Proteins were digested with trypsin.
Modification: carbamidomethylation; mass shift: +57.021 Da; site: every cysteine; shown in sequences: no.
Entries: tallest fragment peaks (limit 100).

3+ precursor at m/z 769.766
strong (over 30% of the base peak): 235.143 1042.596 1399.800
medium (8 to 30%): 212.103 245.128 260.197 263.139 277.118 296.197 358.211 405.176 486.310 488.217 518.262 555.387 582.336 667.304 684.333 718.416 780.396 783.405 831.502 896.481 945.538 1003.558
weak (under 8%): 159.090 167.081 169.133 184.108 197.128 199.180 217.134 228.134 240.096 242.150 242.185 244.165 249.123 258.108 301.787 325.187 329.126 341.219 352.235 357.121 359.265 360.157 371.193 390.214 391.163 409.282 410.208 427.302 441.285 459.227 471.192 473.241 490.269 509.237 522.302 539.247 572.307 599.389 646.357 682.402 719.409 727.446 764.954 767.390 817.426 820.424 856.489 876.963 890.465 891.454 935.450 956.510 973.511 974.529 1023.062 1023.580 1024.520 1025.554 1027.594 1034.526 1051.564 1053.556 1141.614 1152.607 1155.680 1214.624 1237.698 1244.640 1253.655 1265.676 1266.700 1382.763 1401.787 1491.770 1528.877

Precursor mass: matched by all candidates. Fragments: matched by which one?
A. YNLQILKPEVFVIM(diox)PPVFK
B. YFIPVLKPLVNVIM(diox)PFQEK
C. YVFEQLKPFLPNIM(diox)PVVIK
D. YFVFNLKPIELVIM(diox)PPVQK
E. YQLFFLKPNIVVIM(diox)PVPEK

YVFEQLKPFLPNIM(diox)PVVIK (C). The counts of b and y ions that match are 1 for A, 0 for B, 16 for C, 1 for D and 2 for E.

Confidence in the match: fairly confident, 90%
Assigned peaks: 260.197: y2; 359.265: y3; 555.387: y5; 718.416: y6; 831.502: y7; 945.538: y8; 1042.596: y9; 1155.680: y10; 1399.800: y12; 263.139: b2; 410.208: b3; 539.247: b4; 667.304: b5; 780.396: b6; 1152.607: b9; 876.963: b14++; 242.185: y2-H2O; 1382.763: y12-NH3; 245.128: b2-H2O; 891.454: b7-NH3; 235.143: a2; 169.133: int(PV-CO); 184.108: int(PN-CO); 197.128: int(PV); 212.103: int(PN); 228.134: int(NI); 240.096: int(EQ-H2O); 242.150: int(QL); 249.123: int(FE-CO); 258.108: int(EQ); 277.118: int(FE); 296.197: int(PVV); 325.187: int(LPN); 358.211: int(PFL); 360.157: int(M(diox)PV); 371.193: int(EQL); 391.163: int(NIM(diox)); 405.176: int(FEQ); 409.282: int(PVVI); 459.227: int(M(diox)PVV); 473.241: int(IM(diox)PV); 486.310: int(LKPF); 488.217: int(PNIM(diox)); 518.262: int(FEQL); 684.333: int(PNIM(diox)PV)